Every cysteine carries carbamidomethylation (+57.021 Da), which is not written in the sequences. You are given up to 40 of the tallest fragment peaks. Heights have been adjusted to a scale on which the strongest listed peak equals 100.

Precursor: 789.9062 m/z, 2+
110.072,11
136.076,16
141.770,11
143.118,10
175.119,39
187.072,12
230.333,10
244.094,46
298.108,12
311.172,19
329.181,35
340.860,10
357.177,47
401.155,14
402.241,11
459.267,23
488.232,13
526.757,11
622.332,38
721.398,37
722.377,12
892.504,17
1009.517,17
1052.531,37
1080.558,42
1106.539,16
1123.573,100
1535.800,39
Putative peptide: ADGLVACK(+43.01)VYGQVR
Confidence in the match: 90%
Mods: carbamylation on K8
Molecular formula: C67H111N21O21S
Precursor mass error: -0.4 ppm
Intensity explained: 67%
Cleavages seen: 11 of 13
Order taken from the database: A1-D2, Q12-V13
Peaks accounted for: 136.076 imm Y, 175.119 y1, 187.072 b2, 244.094 b3, 329.181 a4, 357.177 b4, 402.241 y3, 459.267 y4, 622.332 y5, 721.398 y6, 892.504 y7, 1052.531 y8, 1106.539 y9-NH3, 1123.573 y9

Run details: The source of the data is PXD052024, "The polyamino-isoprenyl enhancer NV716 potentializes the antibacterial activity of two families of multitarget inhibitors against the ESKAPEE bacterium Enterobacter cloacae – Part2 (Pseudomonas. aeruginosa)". The specimen is from Pseudomonas aeruginosa BWHPSA046. Proteins were digested with trypsin. The data come from Q Exactive Plus. Where isotope peaks gave a fragment's charge, it was converted to its singly charged m/z.